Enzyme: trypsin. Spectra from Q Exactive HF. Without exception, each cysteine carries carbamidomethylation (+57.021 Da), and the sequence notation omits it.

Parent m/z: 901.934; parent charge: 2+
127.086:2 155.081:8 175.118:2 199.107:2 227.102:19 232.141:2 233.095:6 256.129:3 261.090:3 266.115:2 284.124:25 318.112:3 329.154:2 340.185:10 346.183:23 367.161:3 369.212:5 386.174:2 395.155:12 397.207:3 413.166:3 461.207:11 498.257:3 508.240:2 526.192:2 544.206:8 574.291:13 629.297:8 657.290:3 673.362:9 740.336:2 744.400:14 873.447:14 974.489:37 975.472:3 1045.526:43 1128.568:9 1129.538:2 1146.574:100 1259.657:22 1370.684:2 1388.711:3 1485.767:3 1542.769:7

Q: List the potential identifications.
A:
1. MEGPEITATEAVLDNGR, probability 0.99

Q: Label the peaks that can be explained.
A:
ion	m/z
internal GP-CO	127.086
internal GP	155.081
y1	175.118
internal PE-CO	199.107
internal PE	227.102
y2	232.141
a2	233.095
b2	261.090
internal EGP-H2O	266.115
internal EGP	284.124
b3	318.112
y3-NH3	329.154
internal PEI	340.185
y3	346.183
internal GPEI	397.207
internal EGPE	413.166
y4	461.207
b5-H2O	526.192
b5	544.206
y5	574.291
a6	629.297
b6	657.290
y6	673.362
y7	744.400
y8	873.447
y9	974.489
y10	1045.526
y11-H2O	1128.568
y11-NH3	1129.538
y11	1146.574
y12	1259.657
y13-H2O	1370.684
y13	1388.711
y15	1542.769

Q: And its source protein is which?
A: Polyribonucleotide nucleotidyltransferase (pnp, A0AAJ5SH08, Microbacterium maritypicum), residues 1 to 17.

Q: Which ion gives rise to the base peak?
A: Peak at m/z 1146.574, assigned y11: the last 11 residues (TATEAVLDNGR), charge 1+.

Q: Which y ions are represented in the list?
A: y1, y2, y3, y4, y5, y6, y7, y8, y9, y10, y11, y12, y13 and y15.

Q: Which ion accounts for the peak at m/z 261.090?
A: mz=261.090; ion=b2; description=the first 2 residues (ME), charge 1+